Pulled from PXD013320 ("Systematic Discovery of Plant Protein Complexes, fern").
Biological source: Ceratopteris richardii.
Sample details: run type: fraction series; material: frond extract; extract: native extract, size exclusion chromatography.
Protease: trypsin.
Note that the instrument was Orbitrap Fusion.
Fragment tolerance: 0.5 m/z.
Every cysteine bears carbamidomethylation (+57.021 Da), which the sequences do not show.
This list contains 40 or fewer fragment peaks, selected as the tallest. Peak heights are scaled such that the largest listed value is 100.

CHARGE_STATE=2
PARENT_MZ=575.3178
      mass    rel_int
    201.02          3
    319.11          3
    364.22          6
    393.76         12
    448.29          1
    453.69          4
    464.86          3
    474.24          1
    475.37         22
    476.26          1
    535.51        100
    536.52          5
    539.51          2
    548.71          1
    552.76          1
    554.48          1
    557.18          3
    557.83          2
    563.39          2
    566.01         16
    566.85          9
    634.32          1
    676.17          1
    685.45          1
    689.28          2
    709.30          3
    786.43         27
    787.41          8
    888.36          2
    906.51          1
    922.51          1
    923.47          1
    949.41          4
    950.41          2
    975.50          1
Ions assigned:
474.24	y(4)
786.43	y(7) +PQS
393.76	y(7) 2+
949.41	y(8) +Y
475.37	y(8) 2+
201.02	b(2) +SL
364.22	b(3) +Y
566.01	prec-H2O 2+
787.41	y(7) 13C
950.41	y(8) 13C
Best candidate: SLYPQSSLVR - near certain, 99%
PTMs: none
Matched intensity: 40%
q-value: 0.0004
Protein: AB hydrolase-1 domain-containing protein (KP509_20G060200, A0A8T2SHV1)
Protein positions: 180-189
Protein's organism: Ceratopteris richardii
Order not shown by the fragments: S1-L2, P4-S6, S7-R10